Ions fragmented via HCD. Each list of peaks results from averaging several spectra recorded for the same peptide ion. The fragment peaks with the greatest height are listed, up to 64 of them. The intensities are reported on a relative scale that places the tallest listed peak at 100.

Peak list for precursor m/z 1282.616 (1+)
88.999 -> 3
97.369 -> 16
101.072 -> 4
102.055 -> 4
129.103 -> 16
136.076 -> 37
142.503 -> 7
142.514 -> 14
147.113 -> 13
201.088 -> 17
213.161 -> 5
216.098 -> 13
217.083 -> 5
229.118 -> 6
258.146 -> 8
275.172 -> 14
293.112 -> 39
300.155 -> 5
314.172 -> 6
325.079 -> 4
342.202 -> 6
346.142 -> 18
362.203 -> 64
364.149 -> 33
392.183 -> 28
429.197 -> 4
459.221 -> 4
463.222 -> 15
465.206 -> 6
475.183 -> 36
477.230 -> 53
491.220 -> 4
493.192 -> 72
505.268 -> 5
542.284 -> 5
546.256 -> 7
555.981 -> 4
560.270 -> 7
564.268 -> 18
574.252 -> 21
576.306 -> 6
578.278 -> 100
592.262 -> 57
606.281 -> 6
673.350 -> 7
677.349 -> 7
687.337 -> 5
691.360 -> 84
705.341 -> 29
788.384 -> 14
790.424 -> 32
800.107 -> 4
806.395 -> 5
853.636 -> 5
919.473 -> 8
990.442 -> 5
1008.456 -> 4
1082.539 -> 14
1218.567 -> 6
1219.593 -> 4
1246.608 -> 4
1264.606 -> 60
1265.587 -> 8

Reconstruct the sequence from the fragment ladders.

The 1+ precursor ion, m/z 1282.616, has neutral mass 1281.609 Da.

y series read C-terminus first; origin at water plus a proton (19.018):
y1 147.113: +128.095 = K
y2 275.172: +128.059 = Q
y3 362.203: +87.031 = S
y4 477.230: +115.027 = D
y5 578.278: +101.048 = T
y6 691.360: +113.082 = L/I
y7 790.424: +99.064 = V
y8 919.473: +129.049 = E
y9 1082.539: +163.066 = Y
Remainder from the last y ion to MH+: 200.08 = perhaps A + E, or C + P (order unknown)

b ions read from the N-terminal end; the starting point is a proton (1.007):
b2 201.088: +200.081 = perhaps A + E, or C + P (order unknown)
b3 364.149: +163.061 = Y
b4 493.192: +129.043 = E
b5 592.262: +99.070 = V
b6 705.341: +113.079 = L/I
b7 806.395: +101.054 = T
b9 1008.456: +202.061 = perhaps A + M, or C + V, or D + S (order unknown)
From the last b ion to the whole peptide (MH+ - H2O): 256.15 = perhaps K + Q (order unknown)

These steps get as far as {200.081}YEVLTDSQK, leaving the gaps open. Each L may be isoleucine.

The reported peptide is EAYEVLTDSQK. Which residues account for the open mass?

200.081 Da is EA, whose residues add up to 200.080.
Peptide mass: 1281.609 Da (calculated).

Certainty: 99%
Assigned peaks:
- 101.07: immonium Q
- 102.06: a1
- 129.10: y1-H2O
- 136.08: immonium Y
- 147.11: y1
- 201.09: b2
- 213.16: internal VL
- 216.10: internal SQ
- 217.08: internal TD
- 229.12: internal EV
- 275.17: y2
- 293.11: internal YE
- 342.20: internal EVL
- 362.20: y3
- 364.15: b3
- 392.18: internal YEV
- 459.22: y4-H2O
- 463.22: internal AYEV
- 477.23: y4
- 493.19: b4
- 505.27: internal YEVL
- 560.27: y5-H2O
- 564.27: a5
- 574.25: b5-H2O
- 578.28: y5
- 592.26: b5
- 673.35: y6-H2O
- 677.35: a6
- 687.34: b6-H2O
- 691.36: y6
- 705.34: b6
- 788.38: b7-H2O
- 790.42: y7
- 806.40: b7
- 919.47: y8
- 990.44: b9-H2O
- 1008.46: b9
- 1082.54: y9
- 1264.61: precursor-H2O
- 1265.59: precursor-NH3